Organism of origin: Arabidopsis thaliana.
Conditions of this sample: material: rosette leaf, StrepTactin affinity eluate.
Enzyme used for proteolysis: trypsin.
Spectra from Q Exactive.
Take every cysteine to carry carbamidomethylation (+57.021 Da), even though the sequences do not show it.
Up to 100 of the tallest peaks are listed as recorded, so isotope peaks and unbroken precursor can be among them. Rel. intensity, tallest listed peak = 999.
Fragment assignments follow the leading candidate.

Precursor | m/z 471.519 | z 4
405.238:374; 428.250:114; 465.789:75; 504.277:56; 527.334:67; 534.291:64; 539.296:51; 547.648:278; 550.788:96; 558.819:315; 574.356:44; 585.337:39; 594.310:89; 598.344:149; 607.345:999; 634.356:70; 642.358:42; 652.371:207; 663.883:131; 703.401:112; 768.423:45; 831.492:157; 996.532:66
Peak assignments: 405.238 (y11(3+)), 428.250 (y4-H2O), 465.789 (y8(2+)), 547.648 (y15(3+)), 558.819 (y10(2+)), 574.356 (y5), 585.337 (y16(3+)), 598.344 (y11-H2O(2+)), 607.345 (y11(2+)), 652.371 (b6-H2O), 663.883 (y12(2+)), 703.401 (y6), 831.492 (y7)
Best candidate: ELGEKIPGEVKEKVEAK
Chance of being right: 99%
Mods: none
Molecular formula: C83H143N21O28
Calculated mass: 1882.0411 Da
Stretches of unproven order: G3-K5, G8-E9, K13-K17